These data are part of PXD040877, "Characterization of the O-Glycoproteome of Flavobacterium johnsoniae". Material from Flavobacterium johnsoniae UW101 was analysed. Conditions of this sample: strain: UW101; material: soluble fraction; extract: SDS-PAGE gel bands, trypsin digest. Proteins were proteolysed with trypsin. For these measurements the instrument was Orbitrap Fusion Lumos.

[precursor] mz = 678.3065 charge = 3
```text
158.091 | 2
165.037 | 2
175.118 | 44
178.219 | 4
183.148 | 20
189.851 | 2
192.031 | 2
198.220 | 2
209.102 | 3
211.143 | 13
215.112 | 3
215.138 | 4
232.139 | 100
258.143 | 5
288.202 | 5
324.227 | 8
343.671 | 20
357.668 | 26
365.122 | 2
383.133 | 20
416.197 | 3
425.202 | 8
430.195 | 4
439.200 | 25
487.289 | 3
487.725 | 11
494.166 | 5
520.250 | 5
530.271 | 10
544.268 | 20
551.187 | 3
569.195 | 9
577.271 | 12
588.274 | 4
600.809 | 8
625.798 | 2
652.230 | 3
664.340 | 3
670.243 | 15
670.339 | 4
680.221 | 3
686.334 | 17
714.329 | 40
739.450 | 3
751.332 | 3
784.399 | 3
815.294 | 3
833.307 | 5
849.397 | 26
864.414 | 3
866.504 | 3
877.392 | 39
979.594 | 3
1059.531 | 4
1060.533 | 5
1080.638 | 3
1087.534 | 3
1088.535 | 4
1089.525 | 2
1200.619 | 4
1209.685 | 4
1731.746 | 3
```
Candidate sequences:
1) SRFEGHYPILYTGEC[Trioxidation]GR (highly likely, 90%)
Modified residues: trioxidation on C15
Calculated mass: 2031.9109 Da
Error: -6.5 ppm
Intensity explained: 82%
Backbone bonds with an ion: 12 of 16
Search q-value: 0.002
Protein: Glycine dehydrogenase (decarboxylating) (gcvP, A5FMT0)
Position in protein: 785-801
Precursor neutral mass: 2031.898 Da
Residues the ladder does not order: S1-E4, G13-E14
Marked peaks: {"y2+": 232.139, "y1+": 175.118, "b6+": 714.329, "b7+": 877.392, "b6++": 357.668, "a7+": 849.397, "b7++": 439.200, "y3+": 383.133, "int(PI-CO)": 183.148, "b9++": 544.268, "a6+": 686.334, "y6+": 670.243, "int(PI)": 211.143, "b5+": 577.271, "b8++": 487.725, "y5+": 569.195, "b10++": 600.809, "int(PIL)": 324.227, "b4+": 520.250, "y7+": 833.307, "y4-H2O+": 494.166, "a9+ M+1": 1060.533, "b7-H2O++": 430.195, "b10+": 1200.619, "b9+ M+1": 1088.535, "a9+": 1059.531, "y5-H2O+": 551.187, "b9+": 1087.534, "int(YPIL)": 487.289, "y6-H2O+": 652.230, "y2-NH3+": 215.112, "y7-H2O+": 815.294, "y3-H2O+": 365.122, "y1-NH3+": 158.091}